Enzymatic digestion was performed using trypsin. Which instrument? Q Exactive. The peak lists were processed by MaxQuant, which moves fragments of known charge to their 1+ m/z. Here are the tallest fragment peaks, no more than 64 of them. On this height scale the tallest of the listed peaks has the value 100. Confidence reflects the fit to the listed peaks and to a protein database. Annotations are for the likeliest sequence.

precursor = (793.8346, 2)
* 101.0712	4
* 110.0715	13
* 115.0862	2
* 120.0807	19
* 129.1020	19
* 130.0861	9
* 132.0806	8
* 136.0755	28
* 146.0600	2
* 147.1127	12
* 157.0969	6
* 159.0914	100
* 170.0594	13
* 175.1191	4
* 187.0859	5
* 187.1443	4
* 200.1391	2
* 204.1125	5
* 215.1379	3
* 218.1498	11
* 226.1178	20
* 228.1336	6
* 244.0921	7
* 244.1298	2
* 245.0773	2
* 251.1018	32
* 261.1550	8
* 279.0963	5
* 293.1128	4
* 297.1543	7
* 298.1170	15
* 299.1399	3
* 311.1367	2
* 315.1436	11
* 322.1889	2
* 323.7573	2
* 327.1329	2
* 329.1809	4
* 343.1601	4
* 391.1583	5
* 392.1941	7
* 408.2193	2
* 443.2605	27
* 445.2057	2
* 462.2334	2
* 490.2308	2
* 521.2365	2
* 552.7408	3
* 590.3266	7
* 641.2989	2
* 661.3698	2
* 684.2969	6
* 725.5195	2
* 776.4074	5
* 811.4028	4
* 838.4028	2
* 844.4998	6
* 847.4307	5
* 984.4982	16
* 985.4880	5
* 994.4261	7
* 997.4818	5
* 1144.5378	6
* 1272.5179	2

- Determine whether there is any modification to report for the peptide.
  No modification to report.

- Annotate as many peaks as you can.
  y1 = 147.1127 | y2 = 261.1550 | y3 = 392.1941 | y4 = 521.2365 | y5 = 684.2969 | y7 = 994.4261 | b2 = 279.0963 | y1-H2O = 129.1020 | y1-NH3 = 130.0861 | y2-NH3 = 244.1298 | y8-H2O++ = 552.7408 | a2 = 251.1018 | int YE = 293.1128 | int YY-CO = 299.1399 | int FY = 311.1367 | int WQ = 315.1436 | int YY = 327.1329 | Imm-Q = 101.0712 | Imm-F = 120.0807 | Imm-Y = 136.0755 | Imm-W = 159.0914

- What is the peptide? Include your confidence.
  1. DYWQFYYEMNK: 0.99

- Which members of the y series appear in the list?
  y1, y2, y3, y4, y5 and y7.

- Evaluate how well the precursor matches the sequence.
  We calculate m/z 793.8347, so the error is -0.1 ppm.

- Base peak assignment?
  m/z 159.0914: Imm-W, the immonium ion of tryptophan.